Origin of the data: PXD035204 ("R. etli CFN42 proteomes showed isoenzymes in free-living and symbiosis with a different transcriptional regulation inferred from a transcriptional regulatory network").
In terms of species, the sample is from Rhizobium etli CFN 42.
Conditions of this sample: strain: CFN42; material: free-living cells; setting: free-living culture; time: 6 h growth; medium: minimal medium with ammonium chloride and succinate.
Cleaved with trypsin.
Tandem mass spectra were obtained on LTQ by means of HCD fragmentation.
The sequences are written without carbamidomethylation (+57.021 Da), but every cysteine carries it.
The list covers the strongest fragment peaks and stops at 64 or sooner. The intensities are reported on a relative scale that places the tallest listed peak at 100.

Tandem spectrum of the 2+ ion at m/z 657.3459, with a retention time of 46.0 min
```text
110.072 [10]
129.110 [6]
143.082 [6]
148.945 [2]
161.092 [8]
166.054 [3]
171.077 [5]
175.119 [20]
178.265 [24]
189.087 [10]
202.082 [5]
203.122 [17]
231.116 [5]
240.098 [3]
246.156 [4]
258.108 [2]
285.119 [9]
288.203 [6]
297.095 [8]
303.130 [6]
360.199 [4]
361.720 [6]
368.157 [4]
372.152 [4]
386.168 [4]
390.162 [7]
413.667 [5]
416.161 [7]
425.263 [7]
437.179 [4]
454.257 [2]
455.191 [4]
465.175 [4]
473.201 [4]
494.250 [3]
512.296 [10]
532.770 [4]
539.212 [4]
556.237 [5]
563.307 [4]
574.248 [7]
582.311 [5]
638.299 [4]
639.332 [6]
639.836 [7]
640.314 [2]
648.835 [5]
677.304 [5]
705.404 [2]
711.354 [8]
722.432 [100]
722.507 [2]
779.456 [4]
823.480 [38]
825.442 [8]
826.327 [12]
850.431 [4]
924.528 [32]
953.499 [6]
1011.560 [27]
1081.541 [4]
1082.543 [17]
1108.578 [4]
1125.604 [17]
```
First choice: STNSTTPLSHIR (prob. 0.99)
Elemental formula: C54H92N18O20
Mass error: +2.8 ppm
Bond coverage: 9 of 11
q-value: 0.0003
Source protein: Elongation factor 4 (lepA, Q2KDL5)
Protein's organism: Rhizobium etli
Observed mass: 1312.677 Da
Marked peaks: 110.072 imm. H | 161.092 a2 | 171.077 b2-H2O | 175.119 y1 | 189.087 b2 | 202.082 int. NS | 285.119 b3-H2O | 288.203 y2 | 303.130 b3 | 361.720 y6++ | 372.152 b4-H2O | 390.162 b4 | 425.263 y3 | 454.257 y8-NH3++ | 473.201 b5-H2O | 512.296 y4 | 563.307 y10++ | 574.248 b6-H2O | 648.835 prec-NH3++ | 705.404 y6-NH3 | 722.432 y6 | 823.480 y7 | 924.528 y8 | 1011.560 y9 | 1108.578 y10-NH3 | 1125.604 y10